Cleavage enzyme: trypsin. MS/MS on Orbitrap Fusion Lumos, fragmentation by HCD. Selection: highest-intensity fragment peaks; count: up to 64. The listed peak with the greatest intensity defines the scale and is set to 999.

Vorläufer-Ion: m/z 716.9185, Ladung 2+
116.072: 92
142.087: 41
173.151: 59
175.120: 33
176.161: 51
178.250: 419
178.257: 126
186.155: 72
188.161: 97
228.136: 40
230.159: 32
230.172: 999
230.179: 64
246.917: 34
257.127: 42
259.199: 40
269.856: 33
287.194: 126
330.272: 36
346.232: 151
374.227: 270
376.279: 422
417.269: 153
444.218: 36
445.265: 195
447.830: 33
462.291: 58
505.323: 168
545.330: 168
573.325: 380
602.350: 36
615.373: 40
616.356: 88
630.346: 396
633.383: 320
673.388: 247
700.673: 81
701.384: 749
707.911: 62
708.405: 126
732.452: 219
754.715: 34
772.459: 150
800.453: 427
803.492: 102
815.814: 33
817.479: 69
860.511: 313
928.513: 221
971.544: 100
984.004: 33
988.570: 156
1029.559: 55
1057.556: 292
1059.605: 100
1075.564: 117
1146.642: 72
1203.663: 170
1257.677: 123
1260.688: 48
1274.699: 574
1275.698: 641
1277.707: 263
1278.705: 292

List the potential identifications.
- [TMT6plex]-GSAQGAVQEK[TMT6plex] - 99%

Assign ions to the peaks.
int VQ at 228.136, intact tag at 230.172, int AQG at 257.127, a1 at 259.199, b1 at 287.194, a2 at 346.232, b2 at 374.227, y1 at 376.279, a3 at 417.269, b3 at 445.265, y2 at 505.323, a4 at 545.330, b4 at 573.325, a5 at 602.350, y3-H2O at 615.373, y3-NH3 at 616.356, b5 at 630.346, y3 at 633.383, a6 at 673.388, b6 at 701.384, p-H2O++ at 707.911, p-NH3++ at 708.405, y4 at 732.452, a7 at 772.459, b7 at 800.453, y5 at 803.492, y6 at 860.511, b8 at 928.513, y7-NH3 at 971.544, y7 at 988.570, a9 at 1029.559, b9 at 1057.556, y8 at 1059.605, y9 at 1146.642

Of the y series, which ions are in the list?
y1, y2, y3, y4, y5, y6, y7, y8 and y9.

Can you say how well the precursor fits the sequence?
We calculate m/z 716.9116, so the error is +9.6 ppm.

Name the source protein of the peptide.
Uncharacterized protein (Dhaf_0992, B8FYG5), residues 381 to 390.

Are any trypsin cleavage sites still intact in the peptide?
Missed cleavages: none.